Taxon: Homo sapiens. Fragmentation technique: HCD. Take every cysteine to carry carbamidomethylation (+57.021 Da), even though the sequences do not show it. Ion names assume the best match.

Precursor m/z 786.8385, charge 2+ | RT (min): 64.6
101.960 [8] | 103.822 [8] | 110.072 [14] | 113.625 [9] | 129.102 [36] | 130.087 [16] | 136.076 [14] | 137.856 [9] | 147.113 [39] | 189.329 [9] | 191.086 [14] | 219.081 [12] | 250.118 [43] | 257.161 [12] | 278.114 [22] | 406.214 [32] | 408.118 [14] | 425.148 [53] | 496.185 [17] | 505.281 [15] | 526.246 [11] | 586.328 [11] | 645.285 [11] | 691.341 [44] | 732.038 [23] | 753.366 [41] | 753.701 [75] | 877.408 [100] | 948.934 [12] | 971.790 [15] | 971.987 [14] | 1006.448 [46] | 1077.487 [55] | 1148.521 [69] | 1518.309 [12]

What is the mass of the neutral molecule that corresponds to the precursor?
Neutral mass = 2 × (m/z − 1.00728) = 1571.662 Da.

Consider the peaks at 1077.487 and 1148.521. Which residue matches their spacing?
Subtraction gives 71.034, which matches the residue mass of alanine (A) (71.037).

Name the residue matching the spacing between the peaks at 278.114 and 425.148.
It works out to 147.034, which fits methionine (M) with oxidation (residue mass 147.035).

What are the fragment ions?
* 877.41 = y8
* 1148.52 = y11
* 1077.49 = y10
* 425.15 = b3
* 1006.45 = y9
* 691.34 = y6
* 250.12 = a2
* 147.11 = y1
* 129.10 = y1-H2O
* 406.21 = y3
* 278.11 = b2
* 496.19 = b4
* 130.09 = y1-NH3
* 505.28 = y4
* 191.09 = internal M(ox)A-CO
* 136.08 = immonium Y
* 408.12 = b3-NH3
* 219.08 = internal M(ox)A

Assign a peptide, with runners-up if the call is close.
NYM(ox)AAEGEGEVCVK
Estimated probability: 99%